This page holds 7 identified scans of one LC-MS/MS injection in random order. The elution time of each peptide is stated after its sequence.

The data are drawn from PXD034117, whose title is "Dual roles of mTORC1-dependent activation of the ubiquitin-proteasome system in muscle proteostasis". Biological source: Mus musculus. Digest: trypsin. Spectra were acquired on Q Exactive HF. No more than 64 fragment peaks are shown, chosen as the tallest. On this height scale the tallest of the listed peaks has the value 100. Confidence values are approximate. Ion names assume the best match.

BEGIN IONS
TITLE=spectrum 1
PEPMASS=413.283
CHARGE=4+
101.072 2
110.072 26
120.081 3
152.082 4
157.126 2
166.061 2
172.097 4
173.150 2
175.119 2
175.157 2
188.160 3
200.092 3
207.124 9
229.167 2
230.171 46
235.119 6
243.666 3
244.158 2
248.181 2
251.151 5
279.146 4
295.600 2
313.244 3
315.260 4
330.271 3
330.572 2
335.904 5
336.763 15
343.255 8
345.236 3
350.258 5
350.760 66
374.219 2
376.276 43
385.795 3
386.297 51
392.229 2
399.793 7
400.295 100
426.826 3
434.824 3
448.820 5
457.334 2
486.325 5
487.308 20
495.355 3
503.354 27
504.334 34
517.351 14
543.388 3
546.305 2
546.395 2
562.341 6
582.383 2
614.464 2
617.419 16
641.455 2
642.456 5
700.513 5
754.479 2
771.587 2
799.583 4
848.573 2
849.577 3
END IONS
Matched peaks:
376.276,y1 +K(+229.16)
504.334,y2 +Q
617.419,y3 +L
754.479,y4 +H
343.255,b1 +(+229.16)-L
700.513,b2 +K(+229.16)
350.760,b2 2+
799.583,b3 +V
400.295,b3 2+
448.820,b4 2+ +P
517.351,b5 2+ +H
345.236,b5 3+
486.325,y2-H2O
487.308,y2-NH3
244.158,y2-NH3 2+
315.260,a1
771.587,a3
207.124,int. PH-CO
235.119,int. PH
251.151,int. HL
457.334,int. K(+229.16)V
101.072,immonium Q
110.072,immonium H
230.171,intact tag
Possible peptides:
1. (+229.16)-LK(+229.16)VPHLQK(+229.16) | 0.99
Recorded at 46.5 min

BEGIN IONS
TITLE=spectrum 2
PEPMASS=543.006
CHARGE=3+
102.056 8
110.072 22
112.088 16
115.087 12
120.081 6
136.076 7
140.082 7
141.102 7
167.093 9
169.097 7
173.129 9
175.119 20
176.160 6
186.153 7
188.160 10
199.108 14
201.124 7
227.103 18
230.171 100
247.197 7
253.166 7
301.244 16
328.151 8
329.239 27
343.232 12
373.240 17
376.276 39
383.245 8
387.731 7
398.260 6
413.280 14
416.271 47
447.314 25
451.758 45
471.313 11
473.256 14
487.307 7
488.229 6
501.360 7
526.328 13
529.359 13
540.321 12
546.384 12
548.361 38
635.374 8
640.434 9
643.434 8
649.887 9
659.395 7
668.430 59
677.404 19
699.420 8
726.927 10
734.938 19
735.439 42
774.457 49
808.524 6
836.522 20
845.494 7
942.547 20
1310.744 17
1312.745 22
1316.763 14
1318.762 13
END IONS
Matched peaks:
376.276,y1 +K(+229.16)
447.314,y2 +A
548.361,y3 +T
677.404,y4 +E
774.457,y5 +P
387.731,y5 2+
845.494,y6 +A
942.547,y7 +P
649.887,y10 2+ +SIR
329.239,b1 +(+229.16)-V
416.271,b2 +S
529.359,b3 +I
343.232,b4 2+ +R
540.321,b8 2+
659.395,y4-H2O
398.260,b2-H2O
668.430,b4-NH3
383.245,b5-NH3 2+
836.522,b6-NH3
301.244,a1
501.360,a3
141.102,int. PA-CO
169.097,int. PA
173.129,int. SI-CO
199.108,int. PE-CO
201.124,int. SI
227.103,int. PE
328.151,int. PET
102.056,immonium E
112.088,immonium R-NH3
230.171,intact tag
Possible peptides:
1. (+229.16)-VSIRPAPETAK(+229.16) | 0.99
Recorded at 35.7 min

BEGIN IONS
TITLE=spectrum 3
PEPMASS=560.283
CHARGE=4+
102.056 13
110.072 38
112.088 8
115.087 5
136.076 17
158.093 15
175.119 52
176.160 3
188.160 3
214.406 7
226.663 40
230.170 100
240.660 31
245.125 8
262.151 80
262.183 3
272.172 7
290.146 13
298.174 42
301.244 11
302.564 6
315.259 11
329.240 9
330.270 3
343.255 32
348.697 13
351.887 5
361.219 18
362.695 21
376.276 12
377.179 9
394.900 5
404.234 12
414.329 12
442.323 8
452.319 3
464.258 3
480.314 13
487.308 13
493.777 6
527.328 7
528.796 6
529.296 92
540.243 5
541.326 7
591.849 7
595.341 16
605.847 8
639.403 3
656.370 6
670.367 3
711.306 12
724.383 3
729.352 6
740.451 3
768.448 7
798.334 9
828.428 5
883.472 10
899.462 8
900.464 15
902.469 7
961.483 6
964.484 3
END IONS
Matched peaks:
175.119,y1 +R
262.151,y2 +S
377.179,y3 +D
540.243,y4 +Y
711.306,y6 +GN
798.334,y7 +S
343.255,b1 +(+229.16)-L
480.314,b2 +H
240.660,b2 2+
595.341,b3 +D
298.174,b3 2+
724.383,b4 +E
362.695,b4 2+
541.326,b5 2+ +K(+229.16)
361.219,b5 3+
605.847,b6 2+ +E
404.234,b6 3+
670.367,b7 2+ +E
158.093,y1-NH3
245.125,y2-NH3
315.259,a1
452.319,a2
487.308,int. EK(+229.16)
102.056,immonium E
110.072,immonium H
112.088,immonium R-NH3
136.076,immonium Y
230.170,intact tag
Possible peptides:
1. (+229.16)-LHDEK(+229.16)EETSGNYDSR | 0.99
Recorded at 22.5 min

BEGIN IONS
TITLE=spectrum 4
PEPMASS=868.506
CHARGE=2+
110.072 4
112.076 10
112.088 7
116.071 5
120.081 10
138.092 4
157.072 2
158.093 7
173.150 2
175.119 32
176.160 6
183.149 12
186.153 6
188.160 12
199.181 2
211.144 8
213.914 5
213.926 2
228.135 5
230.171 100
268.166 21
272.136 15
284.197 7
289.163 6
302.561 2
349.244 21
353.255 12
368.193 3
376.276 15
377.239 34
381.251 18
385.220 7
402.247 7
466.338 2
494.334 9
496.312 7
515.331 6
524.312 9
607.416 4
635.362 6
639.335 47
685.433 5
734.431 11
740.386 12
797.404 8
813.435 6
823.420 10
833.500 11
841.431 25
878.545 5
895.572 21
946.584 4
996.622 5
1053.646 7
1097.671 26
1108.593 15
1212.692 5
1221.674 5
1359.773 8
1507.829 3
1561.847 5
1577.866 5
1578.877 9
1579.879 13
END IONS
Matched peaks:
175.119,y1 +R
289.163,y2 +N
402.247,y3 +L
515.331,y4 +I
685.433,y6 +GL
895.572,y8 +PL
996.622,y9 +T
1097.671,y10 +T
1212.692,y11 +D
1359.773,y12 +F
377.239,b1 +(+229.16)-F
524.312,b2 +F
639.335,b3 +D
740.386,b4 +T
841.431,b5 +T
1108.593,b8 +PLG
1221.674,b9 +L
158.093,y1-NH3
272.136,y2-NH3
385.220,y3-NH3
878.545,y8-NH3
823.420,b5-H2O
349.244,a1
496.312,a2
813.435,a5
183.149,int. PL-CO
211.144,int. PL
228.135,int. LN
268.166,int. PLG
284.197,int. LGL
381.251,int. PLGL
494.334,int. PLGLI
607.416,int. PLGLIL
112.088,immonium R-NH3
120.081,immonium F
230.171,intact tag
Possible peptides:
1. (+229.16)-FFDTTPLGLILNR | 0.99
Recorded at 96.0 min

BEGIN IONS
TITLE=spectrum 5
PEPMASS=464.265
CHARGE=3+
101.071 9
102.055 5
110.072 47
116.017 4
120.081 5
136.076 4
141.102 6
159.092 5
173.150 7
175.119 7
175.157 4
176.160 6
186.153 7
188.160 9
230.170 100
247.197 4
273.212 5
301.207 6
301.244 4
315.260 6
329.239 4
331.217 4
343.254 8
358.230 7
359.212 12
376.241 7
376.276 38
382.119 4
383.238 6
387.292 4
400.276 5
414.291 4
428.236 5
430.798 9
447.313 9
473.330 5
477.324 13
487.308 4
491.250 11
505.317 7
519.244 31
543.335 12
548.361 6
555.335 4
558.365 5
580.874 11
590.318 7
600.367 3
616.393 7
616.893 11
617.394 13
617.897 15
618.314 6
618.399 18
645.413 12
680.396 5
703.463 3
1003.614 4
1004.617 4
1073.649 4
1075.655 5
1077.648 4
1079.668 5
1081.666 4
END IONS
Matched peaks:
376.276,y1 +K(+229.16)
477.324,y2 +T
548.361,y3 +A
645.413,y4 +P
359.212,b1 +(+229.16)-E
519.244,b2 +C(+57.02)
618.314,b3 +V
331.217,a1
491.250,a2
590.318,a3
101.071,immonium Q
102.055,immonium E
230.170,intact tag
Possible peptides:
1. (+229.16)-EC(+57.02)VQPATK(+229.16) | 0.99
Recorded at 27.8 min

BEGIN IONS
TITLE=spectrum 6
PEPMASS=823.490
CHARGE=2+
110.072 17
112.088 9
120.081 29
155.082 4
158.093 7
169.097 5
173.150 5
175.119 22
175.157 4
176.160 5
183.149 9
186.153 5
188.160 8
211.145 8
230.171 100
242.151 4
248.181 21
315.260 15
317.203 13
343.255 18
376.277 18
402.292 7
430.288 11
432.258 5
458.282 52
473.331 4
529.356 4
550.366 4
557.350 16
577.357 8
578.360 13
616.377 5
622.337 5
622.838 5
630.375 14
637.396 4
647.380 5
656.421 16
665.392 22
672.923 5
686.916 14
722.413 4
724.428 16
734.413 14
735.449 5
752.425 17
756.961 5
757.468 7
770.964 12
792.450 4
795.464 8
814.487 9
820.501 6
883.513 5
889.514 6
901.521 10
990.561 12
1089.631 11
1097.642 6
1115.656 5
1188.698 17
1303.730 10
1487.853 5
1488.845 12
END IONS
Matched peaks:
175.119,y1 +R
432.258,y4 +LSG
889.514,y9
990.561,y10 +T
1089.631,y11 +V
1188.698,y12 +V
1303.730,y13 +D
343.255,b1 +(+229.16)-L
458.282,b2 +D
557.350,b3 +V
656.421,b4 +V
757.468,b5 +T
814.487,b6 +G
901.521,b7 +S
1115.656,b9 +LT
158.093,y1-NH3
883.513,b7-H2O
1097.642,b9-H2O
315.260,a1
430.288,a2
529.356,a3
112.088,immonium R-NH3
230.171,intact tag
Possible peptides:
1. (+229.16)-LDVVTGSLTVLSGR | 0.99
Recorded at 84.1 min

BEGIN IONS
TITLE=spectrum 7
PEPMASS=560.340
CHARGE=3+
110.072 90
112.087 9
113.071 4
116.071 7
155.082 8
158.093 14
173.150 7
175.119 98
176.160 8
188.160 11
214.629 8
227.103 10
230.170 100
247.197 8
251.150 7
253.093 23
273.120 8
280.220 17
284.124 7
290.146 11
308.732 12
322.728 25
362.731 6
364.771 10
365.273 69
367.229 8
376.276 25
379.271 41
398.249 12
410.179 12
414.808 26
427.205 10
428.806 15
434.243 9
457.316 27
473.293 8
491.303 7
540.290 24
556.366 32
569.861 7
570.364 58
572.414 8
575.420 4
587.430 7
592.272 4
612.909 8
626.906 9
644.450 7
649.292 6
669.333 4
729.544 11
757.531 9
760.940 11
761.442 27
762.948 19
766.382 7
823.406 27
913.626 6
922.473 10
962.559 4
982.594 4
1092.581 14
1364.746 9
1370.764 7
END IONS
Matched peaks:
175.119,y1 +R
290.146,y2 +D
427.205,y3 +H
540.290,y4 +L
669.333,y5 +E
766.382,y6 +P
823.406,y7 +G
922.473,y8 +V
1092.581,y10 +GL
587.430,b1 +(+229.16)-K(+229.16)
644.450,b2 +G
322.728,b2 2+
757.531,b3 +L
379.271,b3 2+
428.806,b4 2+ +V
913.626,b5 +G
457.316,b5 2+
570.364,b7 2+ +PE
626.906,b8 2+ +L
158.093,y1-NH3
273.120,y2-NH3
410.179,y3-NH3
729.544,a3
155.082,int. GP
227.103,int. PE
251.150,int. LH
253.093,int. HD
284.124,int. GPE
592.272,int. PELHD
110.072,immonium H
112.087,immonium R-NH3
230.170,intact tag
Possible peptides:
1. (+229.16)-K(+229.16)GLVGPELHDR | 0.99
Recorded at 34.2 min